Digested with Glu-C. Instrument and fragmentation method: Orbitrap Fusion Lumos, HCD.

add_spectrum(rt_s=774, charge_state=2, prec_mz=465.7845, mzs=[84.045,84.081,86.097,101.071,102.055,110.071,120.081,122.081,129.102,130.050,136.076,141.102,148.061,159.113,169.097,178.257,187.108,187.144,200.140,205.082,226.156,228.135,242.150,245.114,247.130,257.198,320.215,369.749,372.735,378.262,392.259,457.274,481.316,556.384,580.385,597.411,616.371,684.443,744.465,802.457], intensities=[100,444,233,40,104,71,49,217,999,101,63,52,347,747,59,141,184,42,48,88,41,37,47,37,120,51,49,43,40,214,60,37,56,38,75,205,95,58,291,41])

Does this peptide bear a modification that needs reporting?
No.

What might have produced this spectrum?
SVKKIQVE
Reliability: near certain, 99%
Close rivals: nothing close

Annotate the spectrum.
m/z 148.061: y1
m/z 247.130: y2
m/z 616.371: y5
m/z 744.465: y6
m/z 372.735: y6(2+)
m/z 187.108: b2
m/z 556.384: b5
m/z 684.443: b6
m/z 392.259: b7(2+)
m/z 130.050: y1-H2O
m/z 169.097: b2-H2O
m/z 159.113: a2
m/z 457.274: precursor-NH3(2+)
m/z 200.140: int. QV-CO
m/z 228.135: int. QV
m/z 242.150: int. IQ
m/z 257.198: int. KK
m/z 84.045: imm. E-H2O
m/z 84.081: imm. K-NH3
m/z 86.097: imm. L/I
m/z 101.071: imm. Q
m/z 102.055: imm. E

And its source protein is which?
Cell growth-regulating nucleolar protein (LYAR, Q9NX58), residues 12 to 19.

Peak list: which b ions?
b2, b5, b6 and b7.

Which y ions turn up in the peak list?
y1, y2, y5 and y6.

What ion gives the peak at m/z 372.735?
The ion y6(2+) gives the peak at m/z 372.735; it corresponds to the last 6 residues (KKIQVE), charge 2+.